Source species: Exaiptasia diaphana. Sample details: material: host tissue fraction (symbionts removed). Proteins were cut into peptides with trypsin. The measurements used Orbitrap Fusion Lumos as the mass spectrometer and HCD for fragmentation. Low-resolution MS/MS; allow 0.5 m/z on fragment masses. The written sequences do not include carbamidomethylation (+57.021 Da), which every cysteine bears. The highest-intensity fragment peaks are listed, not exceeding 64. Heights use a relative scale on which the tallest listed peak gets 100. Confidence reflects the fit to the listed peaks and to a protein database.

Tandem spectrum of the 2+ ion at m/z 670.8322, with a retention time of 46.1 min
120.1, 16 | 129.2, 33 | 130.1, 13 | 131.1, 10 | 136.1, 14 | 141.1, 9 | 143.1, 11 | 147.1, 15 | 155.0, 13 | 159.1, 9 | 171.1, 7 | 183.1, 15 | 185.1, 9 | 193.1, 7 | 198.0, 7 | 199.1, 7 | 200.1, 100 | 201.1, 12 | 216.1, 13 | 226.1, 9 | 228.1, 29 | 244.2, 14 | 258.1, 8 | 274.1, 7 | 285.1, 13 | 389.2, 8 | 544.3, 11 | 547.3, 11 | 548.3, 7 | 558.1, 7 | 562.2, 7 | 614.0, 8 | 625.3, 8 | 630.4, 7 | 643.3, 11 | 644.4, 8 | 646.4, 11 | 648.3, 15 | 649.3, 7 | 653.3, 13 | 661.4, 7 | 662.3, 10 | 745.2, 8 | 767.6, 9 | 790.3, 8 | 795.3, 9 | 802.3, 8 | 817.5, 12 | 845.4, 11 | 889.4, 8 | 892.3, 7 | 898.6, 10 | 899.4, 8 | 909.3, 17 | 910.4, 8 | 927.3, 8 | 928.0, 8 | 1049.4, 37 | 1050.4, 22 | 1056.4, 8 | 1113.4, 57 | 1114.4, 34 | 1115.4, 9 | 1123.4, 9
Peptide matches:
- NIGFNM[Oxidation]TGTLEK - high, 99%
Modifications: oxidation on M6 | Formula: C57H93N15O20S | Calculated mass: 1339.6442 Da | Protein match: Uncharacterized protein (A0A913WUE9) | Protein positions: 644-655 | Organism: Exaiptasia diaphana | Order not fixed by the main ion series: G8-T9, L10-E11
Assignments: 120.1 = immonium F, 129.2 = y1-H2O, 147.1 = y1, 200.1 = a2, 228.1 = b2, 258.1 = y2-H2O, 285.1 = b3, 389.2 = y3, 547.3 = y5, 614.0 = y11^2+, 630.4 = y6-H2O, 648.3 = y6, 649.3 = y6 13C, 795.3 = y7, 892.3 = y8-NH3, 909.3 = y8, 910.4 = y8 13C, 1056.4 = y9, 1113.4 = y10, 1114.4 = y10 13C